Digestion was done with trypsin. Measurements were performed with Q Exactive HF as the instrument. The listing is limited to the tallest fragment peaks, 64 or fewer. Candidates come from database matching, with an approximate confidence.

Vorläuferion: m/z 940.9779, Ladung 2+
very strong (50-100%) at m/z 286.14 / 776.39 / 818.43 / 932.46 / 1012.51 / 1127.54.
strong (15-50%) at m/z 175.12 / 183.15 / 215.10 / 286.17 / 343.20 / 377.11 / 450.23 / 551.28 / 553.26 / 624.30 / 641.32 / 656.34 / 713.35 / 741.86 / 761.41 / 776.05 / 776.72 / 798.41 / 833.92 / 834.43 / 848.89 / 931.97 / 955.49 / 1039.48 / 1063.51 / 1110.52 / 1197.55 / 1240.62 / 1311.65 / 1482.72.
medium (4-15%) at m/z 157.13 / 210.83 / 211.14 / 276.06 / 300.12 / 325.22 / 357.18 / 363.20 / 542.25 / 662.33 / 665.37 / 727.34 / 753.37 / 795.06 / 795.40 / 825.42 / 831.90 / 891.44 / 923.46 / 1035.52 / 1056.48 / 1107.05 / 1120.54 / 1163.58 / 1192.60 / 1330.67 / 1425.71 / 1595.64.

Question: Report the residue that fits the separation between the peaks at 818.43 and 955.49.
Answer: Gap: 137.06 | Match: histidine (H) | Residue mass: 137.06

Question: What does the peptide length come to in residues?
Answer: Peptide length = 19 residues.

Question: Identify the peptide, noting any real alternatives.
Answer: {"VDALGNAIDGHGPITSSTR": "99%"}

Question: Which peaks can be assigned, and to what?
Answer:
m/z 175.12: y1
m/z 363.20: y3
m/z 450.23: y4
m/z 551.28: y5
m/z 761.41: y7
m/z 818.43: y8
m/z 955.49: y9
m/z 1012.51: y10
m/z 1127.54: y11
m/z 1240.62: y12
m/z 1311.65: y13
m/z 656.34: y13^2
m/z 1425.71: y14
m/z 713.35: y14^2
m/z 1482.72: y15
m/z 741.86: y15^2
m/z 798.41: y16^2
m/z 833.92: y17^2
m/z 891.44: y18^2
m/z 215.10: b2
m/z 286.14: b3
m/z 641.32: b7
m/z 1063.51: b11
m/z 1120.54: b12
m/z 1330.67: b14
m/z 1110.52: y11-17
m/z 825.42: y17-17^2
m/z 553.26: b6-17
m/z 624.30: b7-17
m/z 1035.52: a11
m/z 931.97: prec-18^2
m/z 932.46: prec-17^2
m/z 183.15: internal-PI-28
m/z 211.14: internal-PI
m/z 357.18: internal-DALG
m/z 834.43: y17^2 iso1

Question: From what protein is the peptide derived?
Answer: ATP synthase subunit alpha (LOC116299282, A0A6P8ICY6, Actinia tenebrosa), residues 153 to 171.

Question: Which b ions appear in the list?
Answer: b2, b3, b7, b11, b12 and b14.